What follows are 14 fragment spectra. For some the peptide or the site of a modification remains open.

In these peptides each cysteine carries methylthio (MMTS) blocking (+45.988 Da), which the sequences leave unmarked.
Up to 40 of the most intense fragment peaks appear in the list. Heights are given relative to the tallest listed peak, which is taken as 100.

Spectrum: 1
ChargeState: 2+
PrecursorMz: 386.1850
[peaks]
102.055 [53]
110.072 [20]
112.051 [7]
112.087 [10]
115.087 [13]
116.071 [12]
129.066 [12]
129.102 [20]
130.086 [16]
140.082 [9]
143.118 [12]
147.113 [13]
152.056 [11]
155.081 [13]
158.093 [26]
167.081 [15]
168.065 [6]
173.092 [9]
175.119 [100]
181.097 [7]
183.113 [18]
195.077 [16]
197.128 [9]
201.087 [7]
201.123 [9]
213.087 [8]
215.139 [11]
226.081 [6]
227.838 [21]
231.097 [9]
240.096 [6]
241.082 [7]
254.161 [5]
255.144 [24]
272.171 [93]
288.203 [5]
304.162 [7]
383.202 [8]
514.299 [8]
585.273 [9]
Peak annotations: -
Ranking: no peptide assigned

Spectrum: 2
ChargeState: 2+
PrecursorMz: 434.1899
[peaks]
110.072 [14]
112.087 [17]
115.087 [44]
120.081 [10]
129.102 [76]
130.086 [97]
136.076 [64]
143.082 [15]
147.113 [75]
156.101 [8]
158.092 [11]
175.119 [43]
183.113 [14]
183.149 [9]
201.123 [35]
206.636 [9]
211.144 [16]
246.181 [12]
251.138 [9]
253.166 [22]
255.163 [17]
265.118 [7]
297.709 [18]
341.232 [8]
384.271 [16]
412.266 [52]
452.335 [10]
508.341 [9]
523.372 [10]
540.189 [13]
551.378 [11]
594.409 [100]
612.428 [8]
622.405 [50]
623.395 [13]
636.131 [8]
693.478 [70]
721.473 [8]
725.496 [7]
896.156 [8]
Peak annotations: -
Ranking: unidentified

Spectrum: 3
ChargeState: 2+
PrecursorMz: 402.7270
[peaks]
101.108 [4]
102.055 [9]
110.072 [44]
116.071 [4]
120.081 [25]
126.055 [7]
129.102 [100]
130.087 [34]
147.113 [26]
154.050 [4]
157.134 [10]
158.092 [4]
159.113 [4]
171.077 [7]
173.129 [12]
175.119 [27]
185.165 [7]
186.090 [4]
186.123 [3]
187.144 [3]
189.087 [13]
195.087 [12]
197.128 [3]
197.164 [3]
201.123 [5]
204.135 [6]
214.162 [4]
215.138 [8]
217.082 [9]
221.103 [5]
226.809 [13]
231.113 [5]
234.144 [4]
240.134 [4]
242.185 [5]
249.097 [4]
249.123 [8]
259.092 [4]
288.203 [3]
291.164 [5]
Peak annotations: -
Ranking: no confident match

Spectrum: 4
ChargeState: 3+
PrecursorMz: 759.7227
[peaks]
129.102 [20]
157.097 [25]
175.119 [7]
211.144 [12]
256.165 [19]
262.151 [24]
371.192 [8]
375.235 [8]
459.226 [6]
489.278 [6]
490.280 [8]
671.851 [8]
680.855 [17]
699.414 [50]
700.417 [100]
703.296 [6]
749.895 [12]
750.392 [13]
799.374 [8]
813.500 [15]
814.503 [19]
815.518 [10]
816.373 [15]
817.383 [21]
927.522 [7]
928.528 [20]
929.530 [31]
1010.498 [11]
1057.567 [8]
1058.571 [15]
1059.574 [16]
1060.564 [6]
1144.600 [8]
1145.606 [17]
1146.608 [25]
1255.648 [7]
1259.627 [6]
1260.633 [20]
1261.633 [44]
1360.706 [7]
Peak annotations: -
Ranking: none found

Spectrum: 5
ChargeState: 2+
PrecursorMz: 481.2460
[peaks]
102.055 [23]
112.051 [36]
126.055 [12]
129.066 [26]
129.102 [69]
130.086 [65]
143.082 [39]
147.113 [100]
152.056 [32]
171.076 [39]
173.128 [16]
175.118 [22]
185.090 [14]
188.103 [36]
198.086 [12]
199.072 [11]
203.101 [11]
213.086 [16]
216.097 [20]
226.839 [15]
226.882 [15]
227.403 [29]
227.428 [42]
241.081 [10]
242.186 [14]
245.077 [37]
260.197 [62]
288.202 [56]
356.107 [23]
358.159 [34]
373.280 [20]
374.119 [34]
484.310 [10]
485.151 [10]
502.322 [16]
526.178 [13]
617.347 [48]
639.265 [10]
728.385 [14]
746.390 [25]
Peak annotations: y1 +K = 147.113; y2 +L = 260.197; y3 +I = 373.280; y4 +E = 502.322; y5 +D = 617.347; y6 +E = 746.390; b2 +NT = 216.097; y1-18 = 129.102; y1-17 = 130.086; y2-18 = 242.186; y4-18 = 484.310; y6-18 = 728.385; b2-18 = 198.086; b2-17 = 199.072; a2 = 188.103; int EDE-18 = 356.107; int DEI = 358.159; int EDE = 374.119; imm E = 102.055
Ranking:
- NTEDEILK | 98%
Formula: C40H68N10O17
Theoretical neutral mass: 960.4764 Da
Share of listed intensity explained: 56%

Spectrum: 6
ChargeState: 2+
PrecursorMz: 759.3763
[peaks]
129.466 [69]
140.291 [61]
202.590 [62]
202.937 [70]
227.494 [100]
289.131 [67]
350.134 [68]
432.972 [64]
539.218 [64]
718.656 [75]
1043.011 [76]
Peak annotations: -
Ranking: unassigned

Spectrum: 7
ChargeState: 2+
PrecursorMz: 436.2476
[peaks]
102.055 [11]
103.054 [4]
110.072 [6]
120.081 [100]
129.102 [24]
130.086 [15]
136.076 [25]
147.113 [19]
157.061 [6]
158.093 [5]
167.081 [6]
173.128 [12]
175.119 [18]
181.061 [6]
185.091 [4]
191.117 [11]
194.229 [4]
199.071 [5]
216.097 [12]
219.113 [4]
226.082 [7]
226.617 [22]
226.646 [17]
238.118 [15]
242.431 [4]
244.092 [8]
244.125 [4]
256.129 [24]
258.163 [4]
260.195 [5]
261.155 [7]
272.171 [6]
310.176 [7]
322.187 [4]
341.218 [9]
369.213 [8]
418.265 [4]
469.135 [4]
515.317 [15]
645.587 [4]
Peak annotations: y1 +K = 147.113; y2 +I = 260.195; y4 +SA = 418.265; y5 +P = 515.317; y5^2+ = 258.163; b2 +NE = 244.092; y1-18 = 129.102; y1-17 = 130.086; b2-18 = 226.082; a2 = 216.097; imm E = 102.055
Ranking:
- NELPSAIK | 85%
- anything else | 15%
Formula: C38H66N10O13
Theoretical neutral mass: 870.4811 Da
Share of listed intensity explained: 26%

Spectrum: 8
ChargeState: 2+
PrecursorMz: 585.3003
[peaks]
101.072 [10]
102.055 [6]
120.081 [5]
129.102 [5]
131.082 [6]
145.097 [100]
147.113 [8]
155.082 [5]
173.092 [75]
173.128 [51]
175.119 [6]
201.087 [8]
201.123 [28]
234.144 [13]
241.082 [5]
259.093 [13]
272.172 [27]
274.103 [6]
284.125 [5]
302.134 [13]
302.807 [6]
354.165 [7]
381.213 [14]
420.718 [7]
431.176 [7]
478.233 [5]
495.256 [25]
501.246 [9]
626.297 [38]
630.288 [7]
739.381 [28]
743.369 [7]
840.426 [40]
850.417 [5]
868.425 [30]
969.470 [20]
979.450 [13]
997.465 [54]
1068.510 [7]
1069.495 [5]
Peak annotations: y1 +R = 175.119; y3 +YY = 501.246; y4 +E = 630.288; y5 +L = 743.369; y6 +P = 840.426; y6^2+ = 420.718; y7 +E = 969.470; b2 +TV = 201.123; a2 = 173.128; imm E = 102.055
Ranking:
- TVEPLEYYR | 85%
- anything else | 15%
Formula: C54H80N12O17
Theoretical neutral mass: 1168.5764 Da
Share of listed intensity explained: 25%

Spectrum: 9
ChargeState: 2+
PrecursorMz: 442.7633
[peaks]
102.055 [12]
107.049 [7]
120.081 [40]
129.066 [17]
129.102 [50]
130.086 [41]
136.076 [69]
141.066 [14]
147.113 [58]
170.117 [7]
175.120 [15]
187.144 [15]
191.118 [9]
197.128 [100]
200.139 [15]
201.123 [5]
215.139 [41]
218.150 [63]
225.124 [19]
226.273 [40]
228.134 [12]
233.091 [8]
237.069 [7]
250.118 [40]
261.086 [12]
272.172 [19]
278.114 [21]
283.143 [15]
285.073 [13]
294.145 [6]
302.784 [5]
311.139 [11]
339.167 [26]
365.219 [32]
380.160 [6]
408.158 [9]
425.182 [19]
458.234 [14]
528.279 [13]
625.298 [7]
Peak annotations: -
Ranking: none found

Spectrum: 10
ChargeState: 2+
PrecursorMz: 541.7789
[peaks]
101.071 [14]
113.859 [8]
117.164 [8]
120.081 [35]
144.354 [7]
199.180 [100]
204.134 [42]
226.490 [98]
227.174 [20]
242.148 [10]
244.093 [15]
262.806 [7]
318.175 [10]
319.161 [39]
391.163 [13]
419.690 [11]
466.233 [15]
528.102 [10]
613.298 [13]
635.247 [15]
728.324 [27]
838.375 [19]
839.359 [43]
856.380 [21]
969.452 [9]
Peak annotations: y5 = 728.324; y6 +Q = 856.380; y7 +L = 969.452; b2 +LL = 227.174; y6-18 = 838.375; y6-17 = 839.359; y6-18^2+ = 419.690; a2 = 199.180; int LQ = 242.148; imm Q = 101.071; imm F = 120.081
Ranking:
- LLQRCFEK | 55%
- anything else | 45%

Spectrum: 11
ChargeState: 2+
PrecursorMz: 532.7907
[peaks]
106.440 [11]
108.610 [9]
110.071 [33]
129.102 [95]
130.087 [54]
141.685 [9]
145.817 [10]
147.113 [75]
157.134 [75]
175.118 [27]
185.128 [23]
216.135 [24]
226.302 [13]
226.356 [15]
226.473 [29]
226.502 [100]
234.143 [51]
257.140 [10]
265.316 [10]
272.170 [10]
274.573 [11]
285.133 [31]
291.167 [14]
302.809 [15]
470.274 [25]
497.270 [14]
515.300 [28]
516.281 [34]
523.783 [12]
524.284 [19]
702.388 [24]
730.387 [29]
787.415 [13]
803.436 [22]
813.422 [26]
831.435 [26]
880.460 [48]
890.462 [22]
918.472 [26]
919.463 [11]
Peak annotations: y1 +K = 147.113; y2 +S = 234.143; y7 = 880.460; y8^2+ +L = 497.270; b2 +AL = 185.128; b4 +ER = 470.274; b6 +PY = 730.387; b7 +T = 831.435; b8 +S = 918.472; y1-18 = 129.102; y1-17 = 130.087; y2-18 = 216.135; b7-18 = 813.422; a2 = 157.134; a6 = 702.388; a7 = 803.436; precursor-18^2+ = 523.783; precursor-17^2+ = 524.284
Ranking:
- ALERPYTSK | 90%
Formula: C47H77N13O15
Theoretical neutral mass: 1063.5662 Da
Share of listed intensity explained: 59%

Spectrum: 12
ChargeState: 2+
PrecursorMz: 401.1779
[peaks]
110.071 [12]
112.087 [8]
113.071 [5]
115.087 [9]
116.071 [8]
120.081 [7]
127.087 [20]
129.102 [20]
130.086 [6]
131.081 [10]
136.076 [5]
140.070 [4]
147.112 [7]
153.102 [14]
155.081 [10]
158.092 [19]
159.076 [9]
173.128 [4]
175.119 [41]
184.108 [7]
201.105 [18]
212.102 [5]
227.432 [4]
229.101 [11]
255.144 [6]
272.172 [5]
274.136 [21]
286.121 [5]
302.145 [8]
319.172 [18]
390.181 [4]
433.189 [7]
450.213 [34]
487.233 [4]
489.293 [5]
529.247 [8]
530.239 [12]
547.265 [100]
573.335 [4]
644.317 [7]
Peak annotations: -
Ranking: no confident match

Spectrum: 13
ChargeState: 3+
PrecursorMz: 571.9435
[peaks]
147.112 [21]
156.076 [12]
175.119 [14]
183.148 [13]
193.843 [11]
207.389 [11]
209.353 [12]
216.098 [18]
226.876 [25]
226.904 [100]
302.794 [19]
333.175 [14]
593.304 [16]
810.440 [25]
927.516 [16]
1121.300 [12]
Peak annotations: -
Ranking: not identified

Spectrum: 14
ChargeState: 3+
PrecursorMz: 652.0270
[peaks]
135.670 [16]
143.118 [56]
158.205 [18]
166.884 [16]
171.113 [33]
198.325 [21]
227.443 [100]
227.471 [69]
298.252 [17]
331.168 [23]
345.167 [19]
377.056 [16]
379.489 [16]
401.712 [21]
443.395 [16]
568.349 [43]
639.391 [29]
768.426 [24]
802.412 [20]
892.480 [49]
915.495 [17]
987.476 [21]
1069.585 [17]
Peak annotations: -
Ranking: no reliable match

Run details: Material from Homo sapiens was analysed. Conditions of this sample: strain: HEK293T; material: whole-cell lysate; extract: none (whole-cell digest); pool: Control-PEROXO and HA-PEROXO cells combined, high pH fractionated. For digestion, trypsin was used. The instrument in this experiment was Q Exactive HF-X.